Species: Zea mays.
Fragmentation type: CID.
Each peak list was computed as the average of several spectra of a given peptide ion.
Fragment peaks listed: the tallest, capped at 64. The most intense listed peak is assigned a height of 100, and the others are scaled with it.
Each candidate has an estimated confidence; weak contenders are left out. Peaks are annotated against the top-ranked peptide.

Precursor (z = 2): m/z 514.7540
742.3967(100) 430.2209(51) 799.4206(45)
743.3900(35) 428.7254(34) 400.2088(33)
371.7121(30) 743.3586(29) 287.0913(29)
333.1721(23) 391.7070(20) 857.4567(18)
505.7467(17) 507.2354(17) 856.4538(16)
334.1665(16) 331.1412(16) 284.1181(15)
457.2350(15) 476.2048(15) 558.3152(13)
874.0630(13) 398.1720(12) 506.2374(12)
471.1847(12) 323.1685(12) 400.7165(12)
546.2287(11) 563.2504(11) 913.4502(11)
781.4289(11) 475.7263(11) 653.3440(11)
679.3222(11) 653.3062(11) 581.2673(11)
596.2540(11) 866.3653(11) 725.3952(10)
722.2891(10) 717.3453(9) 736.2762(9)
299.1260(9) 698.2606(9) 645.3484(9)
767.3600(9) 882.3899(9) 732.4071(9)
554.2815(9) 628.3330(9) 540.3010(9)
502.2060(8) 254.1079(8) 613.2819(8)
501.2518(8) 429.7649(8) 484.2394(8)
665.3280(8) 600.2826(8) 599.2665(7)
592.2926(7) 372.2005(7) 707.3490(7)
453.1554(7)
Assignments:
y3: 333.1721
y4: 430.2209
y5: 558.3152
y6: 645.3484
y6²⁺: 323.1685
y7: 742.3967
y7²⁺: 371.7121
y8: 799.4206
y8²⁺: 400.2088
y9: 856.4538
y9²⁺: 428.7254
y10: 913.4502
y10²⁺: 457.2350
b4: 287.0913
b6: 471.1847
b7: 599.2665
b10: 882.3899
y5-H2O: 540.3010
y6-NH3: 628.3330
y7-NH3: 725.3952
y8-H2O: 781.4289
y8-NH3²⁺: 391.7070
b6-H2O: 453.1554
b7-H2O: 581.2673
b8-NH3: 679.3222
precursor-H2O²⁺: 505.7467
precursor-NH3²⁺: 506.2374
internal-PGE: 284.1181
internal-GGPS: 299.1260
y8²⁺ 13C: 400.7165
y7 13C: 743.3900
y9 13C: 857.4567
Peptide: DGGGPSKPGEK (very strong)
PTMs: none | Calculated monoisotopic mass: 1027.4934 Da | Order not fixed by the main ion series: G9-E10